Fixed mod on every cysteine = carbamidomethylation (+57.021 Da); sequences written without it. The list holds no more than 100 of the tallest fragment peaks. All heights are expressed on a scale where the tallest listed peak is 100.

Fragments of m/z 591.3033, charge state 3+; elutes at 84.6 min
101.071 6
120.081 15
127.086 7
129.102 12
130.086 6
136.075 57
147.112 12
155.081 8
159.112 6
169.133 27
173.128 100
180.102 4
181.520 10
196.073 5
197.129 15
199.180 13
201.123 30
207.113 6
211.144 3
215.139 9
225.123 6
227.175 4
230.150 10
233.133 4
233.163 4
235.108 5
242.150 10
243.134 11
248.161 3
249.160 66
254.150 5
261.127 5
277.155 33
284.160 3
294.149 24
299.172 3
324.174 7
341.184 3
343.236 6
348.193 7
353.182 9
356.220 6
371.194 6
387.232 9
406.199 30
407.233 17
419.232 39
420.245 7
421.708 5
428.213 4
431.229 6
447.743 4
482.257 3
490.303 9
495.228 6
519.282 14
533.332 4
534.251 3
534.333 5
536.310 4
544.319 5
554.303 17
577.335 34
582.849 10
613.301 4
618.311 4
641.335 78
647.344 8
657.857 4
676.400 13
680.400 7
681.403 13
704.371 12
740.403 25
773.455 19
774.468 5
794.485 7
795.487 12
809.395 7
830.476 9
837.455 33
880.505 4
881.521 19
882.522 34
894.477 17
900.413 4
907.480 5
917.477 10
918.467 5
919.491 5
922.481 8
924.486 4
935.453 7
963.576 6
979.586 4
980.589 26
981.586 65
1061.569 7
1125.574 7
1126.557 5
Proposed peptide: YLELQGSSGPVSFLM(ox)K [99%]
Calculated monoisotopic mass: 1770.8862 Da | Precursor mass error: +1.0 ppm | Matched intensity: 53% | Cleavages seen: 12 of 15 | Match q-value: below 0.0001 | Protein match: Retention in endoplasmic reticulum protein 1 (KIW84_057145, A0A9D5ANF8) | Position in protein: 147-162 | Species: Pisum sativum | Residues the ladder does not order: Y1-L2, G6-S8
Annotated peaks: 101.071 immonium Q; 120.081 immonium F; 129.102 y1-H2O+; 130.086 y1-NH3+; 136.075 immonium Y; 147.112 y1+; 230.150 y2-CH4SO+; 249.160 a2+; 254.150 internal GPV; 277.155 b2+; 284.160 internal PVS; 294.149 y2+; 299.172 internal LQG; 341.184 internal SGPV; 343.236 y3-CH4SO+; 348.193 internal SFL; 353.182 internal ELQ-H2O; 356.220 internal LEL; 371.194 internal ELQ; 387.232 y7-CH4SO++; 406.199 b3+; 407.233 y3+; 419.232 y7++; 428.213 internal ELQG; 431.229 internal PVSF; 447.743 y8++; 482.257 y9-H2O++; 490.303 y4-CH4SO+; 495.228 internal SFLM(ox); 519.282 b4+; 554.303 y4+; 577.335 y5-CH4SO+; 618.311 y12-H2O++; 641.335 y5+; 647.344 b5+; 676.400 y6-CH4SO+; 740.403 y6+; 773.455 y7-CH4SO+; 830.476 y8-CH4SO+; 837.455 y7+; 894.477 y8+; 935.453 b9+; 1061.569 y11-CH4SO+; 1125.574 y11+
Likely interfering peptide: TVVSLFLTATK [z=2] - 201.123 b2+; 248.161 y2+; 420.245 y4+; 533.332 y5+; 680.400 y6+; 979.586 y9+

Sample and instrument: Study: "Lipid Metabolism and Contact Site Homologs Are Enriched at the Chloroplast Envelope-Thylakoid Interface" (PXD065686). The sample was prepared from Lathyrus oleraceus. Sample conditions: material: chloroplast membrane fraction; extract: sucrose gradient membrane fraction, in-gel tryptic digest. enzyme=trypsin. Instrument for these spectra: Orbitrap Eclipse.